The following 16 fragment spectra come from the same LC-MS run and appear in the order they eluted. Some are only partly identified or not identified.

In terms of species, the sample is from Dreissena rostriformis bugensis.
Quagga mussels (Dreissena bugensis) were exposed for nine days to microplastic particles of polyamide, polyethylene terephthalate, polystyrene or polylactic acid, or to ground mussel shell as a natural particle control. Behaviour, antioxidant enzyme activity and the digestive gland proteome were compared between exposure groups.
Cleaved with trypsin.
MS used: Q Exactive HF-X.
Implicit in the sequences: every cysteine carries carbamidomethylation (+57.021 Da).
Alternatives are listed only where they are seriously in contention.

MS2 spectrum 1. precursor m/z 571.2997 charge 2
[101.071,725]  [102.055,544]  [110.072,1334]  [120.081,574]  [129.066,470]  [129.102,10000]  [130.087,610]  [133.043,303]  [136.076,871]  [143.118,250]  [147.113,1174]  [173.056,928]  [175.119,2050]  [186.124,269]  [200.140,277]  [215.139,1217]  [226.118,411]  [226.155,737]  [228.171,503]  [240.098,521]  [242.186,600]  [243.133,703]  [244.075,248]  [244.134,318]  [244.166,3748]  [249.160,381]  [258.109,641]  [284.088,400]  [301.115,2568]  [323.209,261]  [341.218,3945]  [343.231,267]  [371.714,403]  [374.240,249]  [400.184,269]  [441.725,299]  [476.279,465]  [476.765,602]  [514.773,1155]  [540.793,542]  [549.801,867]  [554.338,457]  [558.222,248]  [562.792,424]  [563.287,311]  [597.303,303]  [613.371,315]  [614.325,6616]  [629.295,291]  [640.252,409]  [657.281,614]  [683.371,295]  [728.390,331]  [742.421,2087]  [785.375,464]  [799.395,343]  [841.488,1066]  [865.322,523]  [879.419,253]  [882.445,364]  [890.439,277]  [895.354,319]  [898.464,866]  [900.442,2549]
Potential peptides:
* [Carbamyl]-EQVKPQVDR (confidence 85%)
* something unlisted (confidence 15%)
Calculated monoisotopic mass: 1140.5887 Da
Fragment ions:
- 101.071: immonium Q
- 102.055: immonium E
- 173.056: b1
- 175.119: y1
- 284.088: b2-NH3
- 301.115: b2
- 371.714: y6^2
- 400.184: b3
- 476.765: y8-NH3^2
- 562.792: parent-NH3^2
- 597.303: y5-NH3
- 614.325: y5
- 742.421: y6
- 841.488: y7

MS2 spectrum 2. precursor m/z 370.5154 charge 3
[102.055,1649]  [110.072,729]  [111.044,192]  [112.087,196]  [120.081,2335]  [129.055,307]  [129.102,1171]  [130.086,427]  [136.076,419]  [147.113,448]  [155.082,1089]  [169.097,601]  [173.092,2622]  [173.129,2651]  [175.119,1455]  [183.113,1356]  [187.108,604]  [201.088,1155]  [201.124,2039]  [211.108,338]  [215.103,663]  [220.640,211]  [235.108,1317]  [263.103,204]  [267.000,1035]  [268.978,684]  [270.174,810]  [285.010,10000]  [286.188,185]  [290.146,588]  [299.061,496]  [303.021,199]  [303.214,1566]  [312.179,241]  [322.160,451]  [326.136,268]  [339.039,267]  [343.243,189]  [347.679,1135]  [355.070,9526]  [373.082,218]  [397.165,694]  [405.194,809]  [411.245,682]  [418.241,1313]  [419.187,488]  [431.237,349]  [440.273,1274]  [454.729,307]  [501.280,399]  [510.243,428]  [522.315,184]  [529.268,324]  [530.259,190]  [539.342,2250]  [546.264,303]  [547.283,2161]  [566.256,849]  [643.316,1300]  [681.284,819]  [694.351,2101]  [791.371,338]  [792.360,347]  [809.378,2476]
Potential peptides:
* AEVDFEDRK as its M+1 isotope (confidence 99%)
Calculated monoisotopic mass: 1107.5197 Da
Fragment ions:
- 102.055: immonium E
- 112.087: immonium R-NH3
- 120.081: immonium F
- 129.102: y1-H2O
- 130.086: y1-NH3
- 147.113: y1
- 173.092: a2
- 201.088: b2
- 286.188: y2-NH3
- 303.214: y2
- 347.679: y5^2
- 405.194: y6^2
- 418.241: y3
- 454.729: y7^2
- 510.243: y8-H2O^2
- 529.268: y4-H2O
- 530.259: y4-NH3
- 547.283: y4
- 694.351: y5
- 791.371: y6-H2O
- 792.360: y6-NH3
- 809.378: y6

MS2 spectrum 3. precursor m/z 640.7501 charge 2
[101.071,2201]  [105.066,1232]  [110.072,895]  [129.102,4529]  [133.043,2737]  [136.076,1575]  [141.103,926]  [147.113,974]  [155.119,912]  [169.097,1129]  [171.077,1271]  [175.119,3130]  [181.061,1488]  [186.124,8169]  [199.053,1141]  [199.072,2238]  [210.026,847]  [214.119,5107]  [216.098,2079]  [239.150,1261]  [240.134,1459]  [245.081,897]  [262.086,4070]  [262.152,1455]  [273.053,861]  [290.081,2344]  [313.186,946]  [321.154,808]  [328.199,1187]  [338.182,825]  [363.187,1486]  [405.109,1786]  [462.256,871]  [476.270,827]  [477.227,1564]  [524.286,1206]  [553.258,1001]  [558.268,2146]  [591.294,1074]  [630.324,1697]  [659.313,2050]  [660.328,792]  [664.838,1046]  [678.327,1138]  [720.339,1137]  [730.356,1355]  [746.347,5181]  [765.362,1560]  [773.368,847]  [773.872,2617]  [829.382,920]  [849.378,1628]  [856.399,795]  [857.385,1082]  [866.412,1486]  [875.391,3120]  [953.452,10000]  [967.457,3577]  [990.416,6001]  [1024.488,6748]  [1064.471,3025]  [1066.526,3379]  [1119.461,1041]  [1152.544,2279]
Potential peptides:
* CEDESTGYYR as its M+1 isotope (confidence 99%)
Calculated monoisotopic mass: 1278.4823 Da
Fragment ions:
- 133.043: a1
- 136.076: immonium Y
- 175.119: y1
- 262.086: a2
- 290.081: b2
- 321.154: y2-NH3
- 338.182: y2
- 405.109: b3
- 558.268: y4
- 659.313: y5
- 746.347: y6
- 857.385: y7-H2O
- 875.391: y7
- 990.416: y8
- 1119.461: y9

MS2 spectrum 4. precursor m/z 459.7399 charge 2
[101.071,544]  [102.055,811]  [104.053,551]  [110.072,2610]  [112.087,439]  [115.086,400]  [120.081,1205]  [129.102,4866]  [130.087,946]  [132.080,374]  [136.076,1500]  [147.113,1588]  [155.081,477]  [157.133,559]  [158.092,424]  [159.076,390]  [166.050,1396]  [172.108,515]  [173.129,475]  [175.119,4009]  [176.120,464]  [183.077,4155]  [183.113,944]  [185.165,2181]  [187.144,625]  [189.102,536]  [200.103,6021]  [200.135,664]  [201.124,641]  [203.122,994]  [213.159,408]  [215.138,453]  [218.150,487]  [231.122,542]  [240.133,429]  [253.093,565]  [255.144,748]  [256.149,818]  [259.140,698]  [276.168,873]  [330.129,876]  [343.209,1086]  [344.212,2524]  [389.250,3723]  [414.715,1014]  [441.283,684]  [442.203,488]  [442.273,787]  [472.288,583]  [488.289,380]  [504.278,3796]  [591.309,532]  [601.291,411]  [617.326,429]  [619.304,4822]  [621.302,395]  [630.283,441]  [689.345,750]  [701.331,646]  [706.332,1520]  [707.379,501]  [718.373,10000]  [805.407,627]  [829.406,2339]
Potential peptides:
* AQVDDLTR as its M+1 isotope (confidence 99%)
Calculated monoisotopic mass: 916.4614 Da
Fragment ions:
- 101.071: immonium Q
- 112.087: immonium R-NH3
- 158.092: y1-NH3
- 172.108: a2
- 175.119: y1
- 176.120: y1 isotope
- 183.077: b2-NH3
- 187.144: internal-LT-CO
- 200.103: b2
- 215.138: internal-LT
- 259.140: y2-NH3
- 276.168: y2
- 330.129: internal-VDD
- 389.250: y3
- 414.715: y7-H2O^2
- 504.278: y4
- 601.291: y5-H2O
- 619.304: y5
- 718.373: y6
- 829.406: y7-NH3

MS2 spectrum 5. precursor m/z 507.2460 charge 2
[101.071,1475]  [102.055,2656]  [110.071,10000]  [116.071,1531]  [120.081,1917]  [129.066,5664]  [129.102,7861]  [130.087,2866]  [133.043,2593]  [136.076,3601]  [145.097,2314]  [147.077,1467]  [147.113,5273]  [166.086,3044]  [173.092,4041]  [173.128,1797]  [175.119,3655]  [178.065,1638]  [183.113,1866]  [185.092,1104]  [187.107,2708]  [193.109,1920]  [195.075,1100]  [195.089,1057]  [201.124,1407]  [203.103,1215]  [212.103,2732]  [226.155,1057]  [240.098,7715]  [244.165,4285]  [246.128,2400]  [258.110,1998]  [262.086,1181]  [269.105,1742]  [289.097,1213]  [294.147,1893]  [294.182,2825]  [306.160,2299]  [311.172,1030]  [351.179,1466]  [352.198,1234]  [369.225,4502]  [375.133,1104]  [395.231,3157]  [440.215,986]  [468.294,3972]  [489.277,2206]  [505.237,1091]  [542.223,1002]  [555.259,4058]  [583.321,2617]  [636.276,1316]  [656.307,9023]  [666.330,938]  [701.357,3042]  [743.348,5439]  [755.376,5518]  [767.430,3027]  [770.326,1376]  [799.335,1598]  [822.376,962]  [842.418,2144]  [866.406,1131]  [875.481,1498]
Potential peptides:
* HMCLVEPK (confidence 65%)
* something unlisted (confidence 35%)
Fragment ions:
- 102.055: immonium E
- 110.071: immonium H
- 129.102: y1-H2O
- 130.087: y1-NH3
- 133.043: immonium C(cam)
- 147.113: y1
- 226.155: y2-H2O
- 244.165: y2
- 269.105: b2
- 542.223: b4
- 770.326: b6

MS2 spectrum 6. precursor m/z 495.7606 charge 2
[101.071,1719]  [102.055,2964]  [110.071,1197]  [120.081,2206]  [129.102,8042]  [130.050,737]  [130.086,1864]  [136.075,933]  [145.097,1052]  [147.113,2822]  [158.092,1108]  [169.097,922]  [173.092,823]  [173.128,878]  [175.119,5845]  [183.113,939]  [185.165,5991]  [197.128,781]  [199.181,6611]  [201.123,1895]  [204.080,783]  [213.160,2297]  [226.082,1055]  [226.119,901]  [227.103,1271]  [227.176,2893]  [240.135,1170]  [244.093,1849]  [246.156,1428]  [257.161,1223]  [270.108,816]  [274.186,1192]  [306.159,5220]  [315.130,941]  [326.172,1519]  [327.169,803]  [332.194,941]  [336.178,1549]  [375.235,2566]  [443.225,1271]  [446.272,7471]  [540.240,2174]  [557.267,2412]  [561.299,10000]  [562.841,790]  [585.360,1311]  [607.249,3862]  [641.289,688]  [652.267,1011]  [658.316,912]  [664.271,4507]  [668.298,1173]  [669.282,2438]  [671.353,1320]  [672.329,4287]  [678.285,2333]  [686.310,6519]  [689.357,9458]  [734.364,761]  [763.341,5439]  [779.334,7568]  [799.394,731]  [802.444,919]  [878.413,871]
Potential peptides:
* LLVGCDNAK as its M+1 isotope (confidence 99%)
Calculated monoisotopic mass: 988.5012 Da
Fragment ions:
- 129.102: y1-H2O
- 130.086: y1-NH3
- 147.113: y1
- 199.181: a2
- 201.123: y2-NH3
- 227.176: b2
- 332.194: y3
- 607.249: y5
- 658.316: b6
- 664.271: y6
- 763.341: y7

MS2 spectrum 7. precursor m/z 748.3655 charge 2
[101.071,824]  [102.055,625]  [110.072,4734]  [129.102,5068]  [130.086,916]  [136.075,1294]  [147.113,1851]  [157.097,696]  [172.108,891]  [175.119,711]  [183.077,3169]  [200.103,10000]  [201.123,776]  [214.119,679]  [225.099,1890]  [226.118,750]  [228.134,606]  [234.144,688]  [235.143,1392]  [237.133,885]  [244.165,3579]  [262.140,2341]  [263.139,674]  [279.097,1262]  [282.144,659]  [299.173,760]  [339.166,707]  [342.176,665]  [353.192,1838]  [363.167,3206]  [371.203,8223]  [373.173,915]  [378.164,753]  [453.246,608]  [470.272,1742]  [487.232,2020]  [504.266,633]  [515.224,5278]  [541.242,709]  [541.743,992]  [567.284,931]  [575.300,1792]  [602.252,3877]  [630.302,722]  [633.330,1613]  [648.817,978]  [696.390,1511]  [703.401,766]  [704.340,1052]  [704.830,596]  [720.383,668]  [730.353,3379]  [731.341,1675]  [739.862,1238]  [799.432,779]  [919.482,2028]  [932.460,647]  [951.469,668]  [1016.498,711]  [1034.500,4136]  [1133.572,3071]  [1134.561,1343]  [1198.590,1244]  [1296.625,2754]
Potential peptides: none found

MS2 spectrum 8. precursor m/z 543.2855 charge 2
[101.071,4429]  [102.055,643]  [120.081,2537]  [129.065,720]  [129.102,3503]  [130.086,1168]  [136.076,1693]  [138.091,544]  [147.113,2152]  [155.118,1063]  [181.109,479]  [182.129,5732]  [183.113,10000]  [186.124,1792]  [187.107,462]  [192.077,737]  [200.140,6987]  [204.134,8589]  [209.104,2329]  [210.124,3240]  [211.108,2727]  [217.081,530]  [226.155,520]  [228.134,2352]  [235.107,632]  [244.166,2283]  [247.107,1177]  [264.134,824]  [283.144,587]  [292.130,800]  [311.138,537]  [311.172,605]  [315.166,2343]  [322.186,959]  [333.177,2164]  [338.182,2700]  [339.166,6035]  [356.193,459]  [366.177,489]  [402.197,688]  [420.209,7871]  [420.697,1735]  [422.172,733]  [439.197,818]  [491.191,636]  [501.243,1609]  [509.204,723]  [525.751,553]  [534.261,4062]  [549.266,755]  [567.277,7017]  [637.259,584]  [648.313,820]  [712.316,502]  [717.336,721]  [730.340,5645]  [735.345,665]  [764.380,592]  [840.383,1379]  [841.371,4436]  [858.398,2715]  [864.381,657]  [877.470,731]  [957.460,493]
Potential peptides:
* AHLLDEYPK (confidence 50%)
* something unlisted (confidence 50%)
Fragment ions:
- 102.055: immonium E
- 129.102: y1-H2O
- 130.086: y1-NH3
- 136.076: immonium Y
- 147.113: y1
- 181.109: a2
- 209.104: b2
- 226.155: y2-H2O
- 244.166: y2
- 322.186: b3
- 764.380: y6
- 877.470: y7

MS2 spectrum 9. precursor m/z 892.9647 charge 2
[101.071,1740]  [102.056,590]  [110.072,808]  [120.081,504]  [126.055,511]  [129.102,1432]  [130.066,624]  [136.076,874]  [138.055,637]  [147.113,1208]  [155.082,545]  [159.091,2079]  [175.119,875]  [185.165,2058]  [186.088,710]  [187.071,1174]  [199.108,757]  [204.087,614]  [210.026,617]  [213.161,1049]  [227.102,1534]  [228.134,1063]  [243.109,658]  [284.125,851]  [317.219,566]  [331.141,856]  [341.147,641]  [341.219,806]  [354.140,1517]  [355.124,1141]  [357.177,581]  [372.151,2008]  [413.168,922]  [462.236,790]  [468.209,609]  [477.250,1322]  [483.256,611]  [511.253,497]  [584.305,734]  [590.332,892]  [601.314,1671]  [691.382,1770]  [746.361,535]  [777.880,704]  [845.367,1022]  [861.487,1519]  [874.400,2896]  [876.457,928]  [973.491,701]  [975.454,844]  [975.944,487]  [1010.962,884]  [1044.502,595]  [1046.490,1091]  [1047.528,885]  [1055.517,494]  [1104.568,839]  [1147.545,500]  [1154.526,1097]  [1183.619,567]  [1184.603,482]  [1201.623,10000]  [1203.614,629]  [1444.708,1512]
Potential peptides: unknown

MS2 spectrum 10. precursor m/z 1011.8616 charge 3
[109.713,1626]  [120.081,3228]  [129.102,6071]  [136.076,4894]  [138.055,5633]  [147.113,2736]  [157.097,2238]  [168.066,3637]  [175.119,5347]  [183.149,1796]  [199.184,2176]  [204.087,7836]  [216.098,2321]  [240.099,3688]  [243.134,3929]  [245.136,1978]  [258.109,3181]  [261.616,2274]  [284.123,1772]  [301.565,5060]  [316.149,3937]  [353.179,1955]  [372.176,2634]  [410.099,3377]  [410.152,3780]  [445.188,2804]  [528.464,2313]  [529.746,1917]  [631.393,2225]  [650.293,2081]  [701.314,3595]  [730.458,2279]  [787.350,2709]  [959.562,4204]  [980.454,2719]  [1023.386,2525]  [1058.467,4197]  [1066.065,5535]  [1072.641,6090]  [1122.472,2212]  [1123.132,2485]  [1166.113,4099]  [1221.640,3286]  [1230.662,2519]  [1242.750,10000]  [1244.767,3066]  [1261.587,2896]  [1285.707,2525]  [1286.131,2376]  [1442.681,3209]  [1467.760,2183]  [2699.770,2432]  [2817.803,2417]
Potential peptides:
* SDLEQQSIDTANTSEAVGLITQVQSLKR as its M+2 isotope (confidence 90%)
Calculated monoisotopic mass: 3030.5469 Da
Fragment ions:
- 175.119: y1
- 316.149: b3
- 445.188: b4
- 631.393: y5
- 701.314: b6
- 730.458: y6
- 959.562: y8
- 1066.065: y20^2
- 1072.641: y9
- 1166.113: y22^2
- 1221.640: y23-NH3^2
- 1242.750: y11

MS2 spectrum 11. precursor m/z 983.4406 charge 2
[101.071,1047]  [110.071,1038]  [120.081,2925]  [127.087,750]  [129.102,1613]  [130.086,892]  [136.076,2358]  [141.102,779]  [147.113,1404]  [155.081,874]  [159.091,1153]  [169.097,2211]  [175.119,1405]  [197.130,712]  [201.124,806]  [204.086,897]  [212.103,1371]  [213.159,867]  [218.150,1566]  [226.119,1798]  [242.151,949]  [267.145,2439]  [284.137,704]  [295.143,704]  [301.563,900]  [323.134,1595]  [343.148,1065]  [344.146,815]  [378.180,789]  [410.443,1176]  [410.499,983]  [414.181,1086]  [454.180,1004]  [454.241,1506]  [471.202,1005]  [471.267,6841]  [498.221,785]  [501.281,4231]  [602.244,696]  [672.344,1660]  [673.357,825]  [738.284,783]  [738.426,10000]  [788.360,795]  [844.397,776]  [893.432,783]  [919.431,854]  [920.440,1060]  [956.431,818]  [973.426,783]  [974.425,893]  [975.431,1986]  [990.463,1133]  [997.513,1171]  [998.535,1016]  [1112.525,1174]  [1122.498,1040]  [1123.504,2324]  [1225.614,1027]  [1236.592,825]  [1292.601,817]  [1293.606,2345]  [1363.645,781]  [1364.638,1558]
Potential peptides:
* GPGMQMAGIFGMDGNPWAK as its M+1 isotope (confidence 98%)
Calculated monoisotopic mass: 1963.8743 Da
Fragment ions:
- 101.071: immonium Q
- 120.081: immonium F
- 127.087: a2
- 129.102: y1-H2O
- 130.086: y1-NH3
- 147.113: y1
- 155.081: b2
- 159.091: immonium W
- 201.124: y2-NH3
- 212.103: b3
- 218.150: y2
- 242.151: internal-AGI
- 343.148: b4
- 414.181: internal-PGMQ
- 454.180: b5-NH3
- 471.202: b5
- 501.281: y4
- 602.244: b6
- 672.344: y6
- 973.426: b10-NH3
- 974.425: parent-NH3^2
- 975.431: y9
- 990.463: b10
- 1122.498: y10
- 1123.504: y10 isotope
- 1292.601: y12
- 1293.606: y12 isotope
- 1363.645: y13
- 1364.638: y13 isotope

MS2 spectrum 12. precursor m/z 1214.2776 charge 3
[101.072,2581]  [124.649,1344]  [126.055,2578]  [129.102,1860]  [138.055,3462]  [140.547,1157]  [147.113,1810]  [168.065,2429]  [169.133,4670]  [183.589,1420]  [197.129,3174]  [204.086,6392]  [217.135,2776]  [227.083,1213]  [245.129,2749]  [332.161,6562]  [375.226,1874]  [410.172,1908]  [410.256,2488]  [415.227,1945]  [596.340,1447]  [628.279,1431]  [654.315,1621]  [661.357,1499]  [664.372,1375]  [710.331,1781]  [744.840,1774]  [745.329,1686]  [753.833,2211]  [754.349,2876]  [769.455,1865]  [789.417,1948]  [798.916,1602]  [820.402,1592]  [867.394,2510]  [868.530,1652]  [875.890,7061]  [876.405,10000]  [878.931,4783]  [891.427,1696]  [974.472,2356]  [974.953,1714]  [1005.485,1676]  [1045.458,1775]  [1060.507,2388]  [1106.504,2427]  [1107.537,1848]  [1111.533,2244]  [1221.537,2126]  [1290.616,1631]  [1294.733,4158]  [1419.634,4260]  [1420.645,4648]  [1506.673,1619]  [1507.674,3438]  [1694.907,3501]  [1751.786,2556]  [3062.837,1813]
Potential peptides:
* TSQSQLTSVVHGILSGVPVPFSPTDTNACN[Deamidated]GIVEK (confidence 85%)
* something unlisted (confidence 15%)
Calculated monoisotopic mass: 3639.8090 Da
Fragment ions:
- 101.072: immonium Q
- 129.102: y1-H2O
- 147.113: y1
- 332.161: internal-PFS
- 375.226: y3
- 710.331: y13^2
- 744.840: y14-H2O^2
- 745.329: y14-NH3^2
- 753.833: y14^2
- 789.417: b16-H2O^2
- 820.402: y7
- 867.394: y16-NH3^2
- 875.890: y16^2
- 891.427: y8
- 1005.485: y9
- 1106.504: y10
- 1221.537: y11
- 1419.634: y13
- 1420.645: y13 isotope
- 1506.673: y14
- 1694.907: b17

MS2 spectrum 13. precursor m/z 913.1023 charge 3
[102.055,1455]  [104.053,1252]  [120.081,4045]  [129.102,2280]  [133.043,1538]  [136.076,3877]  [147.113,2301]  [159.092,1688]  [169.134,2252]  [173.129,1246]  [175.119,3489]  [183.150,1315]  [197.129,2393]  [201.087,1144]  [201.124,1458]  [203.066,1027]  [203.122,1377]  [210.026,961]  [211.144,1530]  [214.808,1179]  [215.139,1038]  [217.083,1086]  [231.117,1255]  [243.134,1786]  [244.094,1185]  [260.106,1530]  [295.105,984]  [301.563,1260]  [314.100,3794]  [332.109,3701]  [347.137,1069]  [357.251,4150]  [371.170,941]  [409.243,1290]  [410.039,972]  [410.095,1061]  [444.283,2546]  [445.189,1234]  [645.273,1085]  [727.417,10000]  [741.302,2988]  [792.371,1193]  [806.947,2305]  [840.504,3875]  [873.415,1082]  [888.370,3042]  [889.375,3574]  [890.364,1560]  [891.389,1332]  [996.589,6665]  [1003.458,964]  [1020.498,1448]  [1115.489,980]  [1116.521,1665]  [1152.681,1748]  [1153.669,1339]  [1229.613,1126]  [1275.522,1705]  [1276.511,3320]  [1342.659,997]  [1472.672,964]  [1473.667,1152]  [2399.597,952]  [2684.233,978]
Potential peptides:
* DSELEAFM[Oxidation]VCQN[Deamidated]EGIGVLPWSPLK as its M+1 isotope (confidence 70%)
* DSELEAFM[Oxidation]VCQ[Deamidated]NEGIGVLPWSPLK as its M+1 isotope (confidence 15%)
* DSELEAFM[Oxidation]VCQNEGIGVLPWSPLK as its M+2 isotope (confidence 5%)
Fragment ions under the best match:
- 102.055: immonium E
- 104.053: immonium M
- 120.081: immonium F
- 129.102: y1-H2O
- 133.043: immonium C(cam)
- 147.113: y1
- 159.092: immonium W
- 203.066: b2
- 314.100: b3-H2O
- 332.109: b3
- 357.251: y3
- 371.170: internal-PWS
- 444.283: y4
- 445.189: b4
- 645.273: b6
- 727.417: y6
- 840.504: y7
- 996.589: y9

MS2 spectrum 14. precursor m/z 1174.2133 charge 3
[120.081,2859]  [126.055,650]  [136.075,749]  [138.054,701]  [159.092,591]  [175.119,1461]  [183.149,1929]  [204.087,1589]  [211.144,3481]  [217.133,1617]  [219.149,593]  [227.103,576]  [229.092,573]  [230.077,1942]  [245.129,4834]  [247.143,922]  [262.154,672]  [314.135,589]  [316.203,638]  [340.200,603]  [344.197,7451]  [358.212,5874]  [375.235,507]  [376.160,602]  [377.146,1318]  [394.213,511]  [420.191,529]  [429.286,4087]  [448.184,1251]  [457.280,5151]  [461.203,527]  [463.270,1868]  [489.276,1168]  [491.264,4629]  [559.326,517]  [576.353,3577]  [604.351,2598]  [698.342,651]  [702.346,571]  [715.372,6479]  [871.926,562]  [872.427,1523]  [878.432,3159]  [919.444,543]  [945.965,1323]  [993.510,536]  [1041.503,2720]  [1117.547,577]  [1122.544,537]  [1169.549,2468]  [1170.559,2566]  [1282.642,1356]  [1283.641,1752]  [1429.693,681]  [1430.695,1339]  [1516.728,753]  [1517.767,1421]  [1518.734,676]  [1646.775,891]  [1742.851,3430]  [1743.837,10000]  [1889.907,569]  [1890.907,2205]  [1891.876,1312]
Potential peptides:
* NN[Deamidated]FALGYSADDFTLNANVNDLQEFQSSIFHK (confidence 30%)
* N[Deamidated]NFALGYSADDFTLNANVNDLQEFQSSIFHK (confidence 25%)
* something unlisted (confidence 45%)
Fragment ions under the best match:
- 120.081: immonium F
- 136.075: immonium Y
- 230.077: b2
- 377.146: b3
- 420.191: a4
- 448.184: b4
- 993.510: y8
- 1122.544: y9

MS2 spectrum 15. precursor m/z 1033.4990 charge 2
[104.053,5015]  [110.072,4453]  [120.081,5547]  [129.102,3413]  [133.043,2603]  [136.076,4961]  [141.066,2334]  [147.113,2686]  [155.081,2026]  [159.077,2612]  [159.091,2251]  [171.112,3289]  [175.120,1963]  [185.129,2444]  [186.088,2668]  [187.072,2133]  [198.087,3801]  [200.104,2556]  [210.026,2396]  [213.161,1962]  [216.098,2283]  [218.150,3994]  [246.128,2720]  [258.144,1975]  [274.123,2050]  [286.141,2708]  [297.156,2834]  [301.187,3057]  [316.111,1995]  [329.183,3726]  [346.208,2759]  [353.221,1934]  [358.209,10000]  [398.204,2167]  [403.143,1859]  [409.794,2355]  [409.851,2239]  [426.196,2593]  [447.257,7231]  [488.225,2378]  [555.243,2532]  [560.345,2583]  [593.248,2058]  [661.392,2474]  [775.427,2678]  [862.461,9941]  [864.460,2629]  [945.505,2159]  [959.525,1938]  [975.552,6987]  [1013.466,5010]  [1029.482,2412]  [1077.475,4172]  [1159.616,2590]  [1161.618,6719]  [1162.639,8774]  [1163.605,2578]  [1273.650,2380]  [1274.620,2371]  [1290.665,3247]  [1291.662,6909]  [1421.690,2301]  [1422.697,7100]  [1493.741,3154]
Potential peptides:
* GTGLDEAMEWLSNTLTQAK as its M+1 isotope (confidence 99%)
Calculated monoisotopic mass: 2063.9834 Da
Fragment ions:
- 104.053: immonium M
- 129.102: y1-H2O
- 141.066: b2-H2O
- 147.113: y1
- 159.077: b2
- 159.091: immonium W
- 198.087: b3-H2O
- 216.098: b3
- 218.150: y2
- 286.141: internal-GLD
- 301.187: a4
- 316.111: internal-DEA
- 329.183: b4
- 346.208: y3
- 426.196: b5-H2O
- 447.257: y4
- 555.243: b6-H2O
- 560.345: y5
- 661.392: y6
- 775.427: y7
- 862.461: y8
- 975.552: y9
- 1161.618: y10
- 1273.650: y11-NH3
- 1290.665: y11
- 1291.662: y11 isotope
- 1421.690: y12
- 1422.697: y12 isotope

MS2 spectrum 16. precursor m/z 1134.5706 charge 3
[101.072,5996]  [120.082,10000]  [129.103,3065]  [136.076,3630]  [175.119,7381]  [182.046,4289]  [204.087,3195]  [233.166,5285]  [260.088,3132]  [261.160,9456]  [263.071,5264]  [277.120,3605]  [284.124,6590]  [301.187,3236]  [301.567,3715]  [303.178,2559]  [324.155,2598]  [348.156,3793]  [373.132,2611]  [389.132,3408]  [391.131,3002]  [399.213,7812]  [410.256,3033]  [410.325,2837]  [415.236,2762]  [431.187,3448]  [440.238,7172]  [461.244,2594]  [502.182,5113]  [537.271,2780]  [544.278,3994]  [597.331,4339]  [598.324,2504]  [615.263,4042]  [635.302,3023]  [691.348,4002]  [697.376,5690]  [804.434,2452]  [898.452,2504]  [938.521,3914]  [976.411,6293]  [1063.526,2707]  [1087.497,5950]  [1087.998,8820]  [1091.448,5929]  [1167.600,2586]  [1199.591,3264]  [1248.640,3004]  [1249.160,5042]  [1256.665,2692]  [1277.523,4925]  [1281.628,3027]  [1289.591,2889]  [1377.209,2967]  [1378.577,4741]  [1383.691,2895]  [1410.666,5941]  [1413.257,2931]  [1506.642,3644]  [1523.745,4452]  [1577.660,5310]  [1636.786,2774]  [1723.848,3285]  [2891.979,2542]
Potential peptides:
* DM[Oxidation]QGGAASGIGLTAFVLASLLENNDLQGSIHQR as its M+2 isotope (confidence 85%)
* something unlisted (confidence 15%)
Calculated monoisotopic mass: 3398.6889 Da
Fragment ions:
- 101.072: immonium Q
- 120.082: immonium F
- 175.119: y1
- 263.071: b2
- 303.178: y2
- 391.131: b3
- 440.238: y3
- 461.244: y8-NH3^2
- 697.376: y6
- 938.521: y8
- 1167.600: y10
- 1248.640: y23^2
- 1281.628: y11
- 1377.209: y26^2
- 1410.666: y12
- 1523.745: y13
- 1723.848: y15